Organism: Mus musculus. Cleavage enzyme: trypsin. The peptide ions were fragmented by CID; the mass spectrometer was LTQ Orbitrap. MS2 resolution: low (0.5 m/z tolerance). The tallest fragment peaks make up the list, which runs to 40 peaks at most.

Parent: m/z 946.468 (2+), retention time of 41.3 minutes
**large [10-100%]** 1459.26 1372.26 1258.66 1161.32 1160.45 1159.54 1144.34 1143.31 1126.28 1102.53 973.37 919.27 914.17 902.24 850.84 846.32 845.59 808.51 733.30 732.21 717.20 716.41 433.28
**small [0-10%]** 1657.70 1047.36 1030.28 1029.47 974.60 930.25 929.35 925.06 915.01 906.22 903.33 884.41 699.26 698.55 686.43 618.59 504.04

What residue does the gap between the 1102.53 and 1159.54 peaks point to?
Difference 57.01, in line with glycine (G) (residue mass 57.02).

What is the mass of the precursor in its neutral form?
1890.921 Da, from (m/z − 1.00728) × 2.

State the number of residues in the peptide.
Number of residues: 17.

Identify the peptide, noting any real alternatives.
LYNENVGEQLPMASQAK
Reliability: very high

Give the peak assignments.
433.28 (y4) | 504.04 (y5) | 716.41 (b6-NH3) | 732.21 (y7) | 808.51 (y15^2+) | 845.59 (y8) | 902.24 (b8-NH3) | 903.33 (b8-NH3 13C) | 919.27 (b8) | 973.37 (y9) | 1029.47 (b9-H2O) | 1047.36 (b9) | 1102.53 (y10) | 1143.31 (b10-NH3) | 1144.34 (b10-NH3 13C) | 1159.54 (y11) | 1258.66 (y12) | 1657.70 (b15-NH3)

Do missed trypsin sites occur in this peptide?
Missed sites: 0.

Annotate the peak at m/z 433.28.
m/z 433.28 corresponds to y4, i.e. the last 4 residues (SQAK), charge 1+.

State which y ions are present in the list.
y4, y5, y7, y8, y9, y10, y11, y12 and y15.